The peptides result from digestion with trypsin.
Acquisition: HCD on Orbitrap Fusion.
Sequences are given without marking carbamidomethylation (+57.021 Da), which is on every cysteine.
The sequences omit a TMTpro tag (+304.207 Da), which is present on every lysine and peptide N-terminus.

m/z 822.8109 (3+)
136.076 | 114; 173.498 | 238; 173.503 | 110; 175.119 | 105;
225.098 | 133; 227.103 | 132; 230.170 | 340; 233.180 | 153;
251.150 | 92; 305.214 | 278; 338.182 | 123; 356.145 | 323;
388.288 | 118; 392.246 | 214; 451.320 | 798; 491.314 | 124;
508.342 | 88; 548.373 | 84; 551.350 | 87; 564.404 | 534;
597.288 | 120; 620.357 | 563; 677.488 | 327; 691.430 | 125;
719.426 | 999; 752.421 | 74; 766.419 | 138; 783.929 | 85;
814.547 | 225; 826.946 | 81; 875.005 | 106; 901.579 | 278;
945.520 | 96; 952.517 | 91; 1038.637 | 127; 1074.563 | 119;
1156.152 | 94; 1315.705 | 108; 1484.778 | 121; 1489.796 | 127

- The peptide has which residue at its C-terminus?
  Lysine (K).

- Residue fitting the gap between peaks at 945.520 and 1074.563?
  Measured gap 129.043 versus residue mass 129.043: a match to glutamate (E).

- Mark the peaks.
  internal HS = 225.098 | internal PE = 227.103 | internal LH = 251.150 | intact tag = 305.214 | internal LHS = 338.182 | internal PEE = 356.145 | b1 = 392.246 | y1 = 451.320 | b2 = 491.314 | y2 = 564.404 | internal PEELQ = 597.288 | b3 = 620.357 | y3 = 677.488 | a4 = 691.430 | b4 = 719.426 | y4 = 814.547 | b12++ = 826.946 | y5 = 901.579 | b6 = 945.520 | y6 = 1038.637 | b7 = 1074.563 | b9 = 1315.705

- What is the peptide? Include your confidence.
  {"SVEVPEELQLHSHLLK": "99%"}